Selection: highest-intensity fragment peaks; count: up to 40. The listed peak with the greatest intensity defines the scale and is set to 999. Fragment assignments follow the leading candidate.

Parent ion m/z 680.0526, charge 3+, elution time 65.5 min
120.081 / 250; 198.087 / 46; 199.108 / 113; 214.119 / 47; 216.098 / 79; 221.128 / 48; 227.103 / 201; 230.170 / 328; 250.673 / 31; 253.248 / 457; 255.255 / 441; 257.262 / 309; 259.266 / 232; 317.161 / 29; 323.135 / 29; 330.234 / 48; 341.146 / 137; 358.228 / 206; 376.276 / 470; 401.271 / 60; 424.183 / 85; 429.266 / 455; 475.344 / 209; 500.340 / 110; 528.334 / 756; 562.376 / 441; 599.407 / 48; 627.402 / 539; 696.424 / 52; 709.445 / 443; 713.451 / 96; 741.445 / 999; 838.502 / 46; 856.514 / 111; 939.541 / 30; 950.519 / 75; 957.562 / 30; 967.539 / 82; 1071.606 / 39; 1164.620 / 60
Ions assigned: [(120.081, "imm(F)"), (198.087, "int NT-H2O"), (199.108, "int PE-CO"), (214.119, "int VN"), (216.098, "int NT"), (227.103, "int PE"), (230.170, "cleaved tag"), (323.135, "int NPE-H2O"), (330.234, "a1"), (341.146, "int NPE"), (358.228, "b1"), (376.276, "y1"), (401.271, "a2"), (429.266, "b2"), (475.344, "y2"), (500.340, "a3"), (528.334, "b3"), (562.376, "y3"), (599.407, "a4"), (627.402, "b4"), (709.445, "y4"), (713.451, "a5"), (741.445, "b5"), (838.502, "b6"), (856.514, "y5"), (939.541, "y6-H2O"), (950.519, "b7-NH3"), (957.562, "y6"), (967.539, "b7"), (1071.606, "y7"), (1164.620, "b9-H2O")]
Ranking:
1. [+229.1629]-QAVVNPENTFFSVK[+229.1629] | near certain, 99%
Mods: a TMT 6/10/11-plex tag on the N-terminus and a TMT 6/10/11-plex tag on K14
Calculated mass: 2037.1301 Da
Precursor error: +2.9 ppm
Explained intensity: 80%
Backbone bonds with an ion: 13 of 13
Measured neutral mass: 2037.136 Da
Order not fixed by the main ion series: none

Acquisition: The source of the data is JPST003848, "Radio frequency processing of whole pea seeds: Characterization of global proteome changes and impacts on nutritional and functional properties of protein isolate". Biological source: Lathyrus oleraceus subsp. oleraceus. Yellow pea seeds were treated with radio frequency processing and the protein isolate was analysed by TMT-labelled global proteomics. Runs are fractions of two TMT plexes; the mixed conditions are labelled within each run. Conditions of this sample: material: seed protein isolate. Digestion enzyme: trypsin. Instrument used: Q Exactive.